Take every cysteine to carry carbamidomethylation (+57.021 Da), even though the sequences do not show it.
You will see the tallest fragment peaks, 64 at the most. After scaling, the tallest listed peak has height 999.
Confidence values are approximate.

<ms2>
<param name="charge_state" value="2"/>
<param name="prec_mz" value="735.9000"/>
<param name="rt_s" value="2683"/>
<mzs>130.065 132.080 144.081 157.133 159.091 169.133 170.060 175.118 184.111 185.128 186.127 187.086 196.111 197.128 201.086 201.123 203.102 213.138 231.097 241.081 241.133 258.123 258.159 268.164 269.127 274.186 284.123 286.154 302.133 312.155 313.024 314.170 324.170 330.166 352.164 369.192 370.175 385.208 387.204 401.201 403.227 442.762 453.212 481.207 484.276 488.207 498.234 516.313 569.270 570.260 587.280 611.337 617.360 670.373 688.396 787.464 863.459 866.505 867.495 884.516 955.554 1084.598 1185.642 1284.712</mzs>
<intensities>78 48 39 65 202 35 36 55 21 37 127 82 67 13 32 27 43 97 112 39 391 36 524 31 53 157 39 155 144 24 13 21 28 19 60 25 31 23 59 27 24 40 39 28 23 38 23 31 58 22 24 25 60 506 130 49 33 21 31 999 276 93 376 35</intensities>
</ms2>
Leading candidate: WVTEAPVATLEVR
Chance of being right: 99%
PTMs: none | Molecular formula: C67H107N17O20 | Mass error: -1.6 ppm | Explained intensity: 66% | Measured neutral mass: 1469.785 Da
Assigned peaks:
  159.091 imm(W)
  169.133 PV-CO internal
  175.118 y1
  197.128 PV internal
  201.086 EA internal
  201.123 VT internal
  203.102 TE-CO internal
  231.097 TE internal
  258.159 a2
  268.164 APV internal
  274.186 y2
  284.123 TEA-H2O internal
  286.154 b2
  302.133 TEA internal
  312.155 VTE-H2O internal
  330.166 VTE internal
  369.192 b3-H2O
  387.204 b3
  401.201 VTEA internal
  403.227 y3
  442.762 y8(2+)
  498.234 b4-H2O
  516.313 y4
  569.270 b5-H2O
  587.280 b5
  611.337 PVATLE internal
  617.360 y5
  688.396 y6
  787.464 y7
  866.505 y8-H2O
  867.495 y8-NH3
  884.516 y8
  955.554 y9
  1084.598 y10
  1185.642 y11
  1284.712 y12

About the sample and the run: Species of origin: Homo sapiens. Ion dissociation was performed by HCD.